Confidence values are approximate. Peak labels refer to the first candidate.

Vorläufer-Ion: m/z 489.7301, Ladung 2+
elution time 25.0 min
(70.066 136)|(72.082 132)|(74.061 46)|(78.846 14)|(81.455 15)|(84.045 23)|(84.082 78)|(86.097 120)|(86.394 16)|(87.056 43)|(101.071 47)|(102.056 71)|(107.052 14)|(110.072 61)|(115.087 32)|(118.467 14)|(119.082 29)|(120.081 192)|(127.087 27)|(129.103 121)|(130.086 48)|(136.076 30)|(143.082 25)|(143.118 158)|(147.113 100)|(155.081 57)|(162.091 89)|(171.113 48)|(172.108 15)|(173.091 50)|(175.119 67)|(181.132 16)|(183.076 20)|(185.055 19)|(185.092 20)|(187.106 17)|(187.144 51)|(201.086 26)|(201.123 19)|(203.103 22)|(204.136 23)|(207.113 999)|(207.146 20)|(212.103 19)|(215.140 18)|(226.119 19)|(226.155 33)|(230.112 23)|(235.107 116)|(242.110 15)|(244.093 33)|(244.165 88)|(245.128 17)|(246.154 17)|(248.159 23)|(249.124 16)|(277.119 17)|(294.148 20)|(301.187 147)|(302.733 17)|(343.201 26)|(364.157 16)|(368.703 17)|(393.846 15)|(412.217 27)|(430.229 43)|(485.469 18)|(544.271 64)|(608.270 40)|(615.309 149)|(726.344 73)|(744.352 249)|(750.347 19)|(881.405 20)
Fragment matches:
  70.066 imm(P)
  84.045 imm(E-H2O)
  84.082 imm(K-NH3)
  87.056 imm(N)
  102.056 imm(E)
  120.081 imm(F)
  127.087 internal GP-CO
  129.103 y1-H2O
  130.086 y1-NH3
  147.113 y1
  155.081 internal GP
  173.091 internal EA-CO
  183.076 internal EA-H2O
  201.086 internal EA
  207.113 a2
  226.155 y2-H2O
  235.107 b2
  244.093 internal NE
  244.165 y2
  249.124 internal FE-CO
  277.119 internal FE
  301.187 y3
  412.217 y4-H2O
  430.229 y4
  544.271 y5
  615.309 y6
  726.344 y7-H2O
  744.352 y7
Best match: SFEANEGPK
Assignment confidence: 99%
Mods: none | Calculated mass: 977.4454 Da | Matched intensity: 66% | Backbone bonds with an ion: 7 of 8 | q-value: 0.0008 | From protein: Calponin-homology (CH) domain-containing protein (cpt-2, G5ECS9) | Position in protein: 79-87 | Taxon: Caenorhabditis elegans | Observed mass: 977.446 Da | Residues whose order the peaks leave open: S1-F2

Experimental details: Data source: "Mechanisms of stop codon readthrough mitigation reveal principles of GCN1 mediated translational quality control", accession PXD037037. Organisms in this study: Caenorhabditis elegans and Homo sapiens. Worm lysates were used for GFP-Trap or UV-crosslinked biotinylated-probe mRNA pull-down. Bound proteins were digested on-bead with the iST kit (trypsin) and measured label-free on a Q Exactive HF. For digestion, trypsin was used. Peptides were fragmented with HCD and the spectra were recorded on Q Exactive HF.